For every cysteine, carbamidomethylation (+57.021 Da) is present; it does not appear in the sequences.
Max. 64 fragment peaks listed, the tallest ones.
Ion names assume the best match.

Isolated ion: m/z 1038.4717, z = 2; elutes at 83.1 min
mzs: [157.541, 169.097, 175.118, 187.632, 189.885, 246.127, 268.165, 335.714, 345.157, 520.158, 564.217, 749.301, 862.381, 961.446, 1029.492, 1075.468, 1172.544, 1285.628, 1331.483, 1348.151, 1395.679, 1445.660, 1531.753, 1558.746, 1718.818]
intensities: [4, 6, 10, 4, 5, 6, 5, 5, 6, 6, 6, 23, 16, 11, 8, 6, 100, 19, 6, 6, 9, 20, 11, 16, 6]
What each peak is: {"y1": 175.118, "y4": 564.217, "y6": 749.301, "y7": 862.381, "y8": 961.446, "y10": 1172.544, "y11": 1285.628, "y12": 1445.660, "y13": 1558.746}
Interpretation: ATGQCLCLPNVIGQNCDR
Confidence in the match: confident
Modified residues: only the fixed ones
Formula: C82H138N28O29S3
Monoisotopic mass: 2074.9347 Da
Precursor error: -2.8 ppm
Matched intensity: 69%
Species: Homo sapiens

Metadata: Taxonomy: Homo sapiens. The protease here was trypsin. MS used: Orbitrap Fusion Lumos.